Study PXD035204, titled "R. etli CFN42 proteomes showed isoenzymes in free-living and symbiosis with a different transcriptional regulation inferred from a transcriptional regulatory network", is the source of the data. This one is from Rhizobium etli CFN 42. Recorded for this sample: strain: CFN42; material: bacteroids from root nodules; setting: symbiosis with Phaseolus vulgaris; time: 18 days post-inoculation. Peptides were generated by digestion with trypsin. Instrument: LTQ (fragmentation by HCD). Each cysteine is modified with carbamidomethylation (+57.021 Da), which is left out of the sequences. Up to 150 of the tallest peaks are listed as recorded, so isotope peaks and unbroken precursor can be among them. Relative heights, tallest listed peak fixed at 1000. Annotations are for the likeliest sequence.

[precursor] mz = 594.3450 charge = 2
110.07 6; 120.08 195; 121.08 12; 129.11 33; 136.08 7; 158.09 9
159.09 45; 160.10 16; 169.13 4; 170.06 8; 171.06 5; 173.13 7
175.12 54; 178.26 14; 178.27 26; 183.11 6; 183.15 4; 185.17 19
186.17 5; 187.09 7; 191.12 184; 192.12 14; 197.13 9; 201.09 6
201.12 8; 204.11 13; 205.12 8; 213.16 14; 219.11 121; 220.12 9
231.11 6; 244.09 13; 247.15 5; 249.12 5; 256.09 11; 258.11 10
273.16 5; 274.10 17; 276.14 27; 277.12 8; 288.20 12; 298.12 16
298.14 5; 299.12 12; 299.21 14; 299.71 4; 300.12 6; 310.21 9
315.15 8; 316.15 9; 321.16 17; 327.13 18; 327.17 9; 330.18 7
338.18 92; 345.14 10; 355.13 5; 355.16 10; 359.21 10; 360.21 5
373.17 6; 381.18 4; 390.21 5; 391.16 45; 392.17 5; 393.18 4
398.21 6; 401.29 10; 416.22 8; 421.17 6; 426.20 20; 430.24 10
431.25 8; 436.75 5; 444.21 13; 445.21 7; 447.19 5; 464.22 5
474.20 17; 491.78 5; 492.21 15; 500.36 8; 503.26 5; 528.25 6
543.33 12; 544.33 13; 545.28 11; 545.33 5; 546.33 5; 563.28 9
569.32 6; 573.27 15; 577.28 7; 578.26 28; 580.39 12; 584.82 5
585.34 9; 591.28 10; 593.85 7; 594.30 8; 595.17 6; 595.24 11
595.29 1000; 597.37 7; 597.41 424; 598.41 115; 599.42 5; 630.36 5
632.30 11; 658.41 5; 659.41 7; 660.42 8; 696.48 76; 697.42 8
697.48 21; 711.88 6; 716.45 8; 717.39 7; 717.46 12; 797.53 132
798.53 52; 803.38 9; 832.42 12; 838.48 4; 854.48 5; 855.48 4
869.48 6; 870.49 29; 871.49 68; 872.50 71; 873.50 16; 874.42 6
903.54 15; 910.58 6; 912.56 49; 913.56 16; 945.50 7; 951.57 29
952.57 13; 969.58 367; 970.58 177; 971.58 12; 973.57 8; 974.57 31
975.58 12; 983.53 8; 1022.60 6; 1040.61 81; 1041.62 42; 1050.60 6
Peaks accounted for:
ion	m/z
y(1)+ +R	175.12
y(2)+ +I	288.20
y(3)+ +I	401.29
y(4)+ +V	500.36
y(5)+ +P	597.41
y(5)++	299.21
y(6)+ +V	696.48
y(7)+ +T	797.53
y(8)+ +D	912.56
y(9)+ +G	969.58
y(10)+ +A	1040.61
b(2)+ +FA	219.11
b(3)+ +G	276.14
b(4)+ +D	391.16
b(5)+ +T	492.21
b(6)+ +V	591.28
y(1)-NH3+	158.09
y(5)-NH3+	580.39
y(9)-H2O+	951.57
y(10)-H2O+	1022.60
b(5)-H2O+	474.20
b(6)-H2O+	573.27
a(2)+	191.12
a(5)+	464.22
a(6)+	563.28
prec-H2O++	585.34
int(VP-CO)	169.13
int(TV-CO)	173.13
int(TV-H2O)	183.11
int(VI-CO)	185.17
int(VP)	197.13
int(TV)	201.12
int(VI)	213.16
int(AGD)	244.09
int(GDT-H2O)	256.09
int(GDT)	274.10
int(DTV-H2O)	298.14
int(PVI)	310.21
int(DTV)	316.15
int(AGDT)	345.14
int(GDTV)	373.17
imm(F)	120.08
imm(F) isotope	121.08
int(VI-CO) isotope	186.17
a(2)+ isotope	192.12
b(2)+ isotope	220.12
y(5)++ isotope	299.71
b(4)+ isotope	392.17
y(5)+ isotope	598.41
y(5)+ 2nd isotope	599.42
y(6)+ isotope	697.48
y(7)+ isotope	798.53
y(8)+ isotope	913.56
y(9)-H2O+ isotope	952.57
y(9)+ isotope	970.58
y(9)+ 2nd isotope	971.58
y(10)+ isotope	1041.62
Candidates, best first:
1. FAGDTVPVIIR: 0.99
Modified residues: none | Monoisotopic mass: 1186.6710 Da | Backbone bonds with an ion: 10 of 10 | Organism: Rhizobium etli | Observed mass: 1186.675 Da